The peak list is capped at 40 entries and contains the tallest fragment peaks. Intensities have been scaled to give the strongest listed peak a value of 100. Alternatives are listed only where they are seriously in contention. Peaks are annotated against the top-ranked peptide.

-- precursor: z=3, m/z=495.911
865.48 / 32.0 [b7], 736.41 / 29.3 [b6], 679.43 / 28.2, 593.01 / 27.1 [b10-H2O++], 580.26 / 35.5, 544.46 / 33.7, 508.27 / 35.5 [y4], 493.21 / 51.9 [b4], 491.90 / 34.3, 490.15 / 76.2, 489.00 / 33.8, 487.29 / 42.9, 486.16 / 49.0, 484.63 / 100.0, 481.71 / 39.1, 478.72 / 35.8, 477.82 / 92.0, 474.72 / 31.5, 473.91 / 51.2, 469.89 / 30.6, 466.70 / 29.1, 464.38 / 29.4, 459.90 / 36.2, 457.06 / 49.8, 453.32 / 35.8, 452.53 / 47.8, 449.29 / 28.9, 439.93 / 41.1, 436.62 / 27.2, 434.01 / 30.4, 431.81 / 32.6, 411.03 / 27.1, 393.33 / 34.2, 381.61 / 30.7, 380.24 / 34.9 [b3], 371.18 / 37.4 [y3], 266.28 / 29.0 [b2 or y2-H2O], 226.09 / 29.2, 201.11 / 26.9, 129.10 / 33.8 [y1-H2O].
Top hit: HQNLENEIHSHK [99%]
Calculated mass: 1484.7120 Da | Share of listed intensity explained: 20% | Source protein: Spectrin beta, non-erythrocytic 5 (Sptbn5, A0A571BF02) | Location: 2960-2971

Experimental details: Origin (species): Mus musculus. Conditions of this sample: strain: C57BL/6J; material: sciatic nerve myelin fraction (pooled nerves); extract: myelin isolated by sucrose gradient ultracentrifugation. Digest: trypsin. MS instrument: Orbitrap Fusion Lumos | fragmentation: HCD. Low-resolution MS/MS; allow 0.5 m/z on fragment masses.